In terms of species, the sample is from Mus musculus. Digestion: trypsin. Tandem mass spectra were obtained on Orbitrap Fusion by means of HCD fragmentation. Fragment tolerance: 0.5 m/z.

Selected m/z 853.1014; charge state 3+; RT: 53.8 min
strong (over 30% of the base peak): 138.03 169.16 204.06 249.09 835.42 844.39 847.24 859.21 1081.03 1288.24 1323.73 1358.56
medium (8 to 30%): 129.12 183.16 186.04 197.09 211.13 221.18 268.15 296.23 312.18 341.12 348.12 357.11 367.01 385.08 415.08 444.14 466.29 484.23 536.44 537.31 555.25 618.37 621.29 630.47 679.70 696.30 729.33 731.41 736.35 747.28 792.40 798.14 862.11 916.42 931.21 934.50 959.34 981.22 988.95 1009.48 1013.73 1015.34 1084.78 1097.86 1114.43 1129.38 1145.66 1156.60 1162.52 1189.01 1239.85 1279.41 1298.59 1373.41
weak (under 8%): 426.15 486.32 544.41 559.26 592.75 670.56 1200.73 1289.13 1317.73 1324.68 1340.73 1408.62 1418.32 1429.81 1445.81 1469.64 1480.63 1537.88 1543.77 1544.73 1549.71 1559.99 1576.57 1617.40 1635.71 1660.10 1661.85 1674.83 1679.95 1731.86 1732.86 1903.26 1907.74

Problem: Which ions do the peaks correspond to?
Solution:
ion	m/z
y5	621.29
y7 +TL	835.42
y8 +V	934.50
y11(2+) +STH	630.47
y13(2+) +SD	731.41
y15 +IS	1661.85
y18(2+) +DLS	988.95
b4	444.14
b6 +HD	696.30
b9 +LSI	1009.48
b11(2+) +SS	592.75
b12 +D	1298.59
b16(2+)	862.11
y16-NH3	1731.86
b2-H2O	169.16
b4-H2O	426.15
b7-NH3	792.40
b14-NH3	1469.64
p-H2O(3+)	847.24
y16-NH3 isotope	1732.86

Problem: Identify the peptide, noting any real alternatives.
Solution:
1) EGKEHDLSISSDSTHVTLYGLLR (very high, 99%)

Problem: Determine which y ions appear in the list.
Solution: y5, y7, y8, y11, y13, y15 and y18.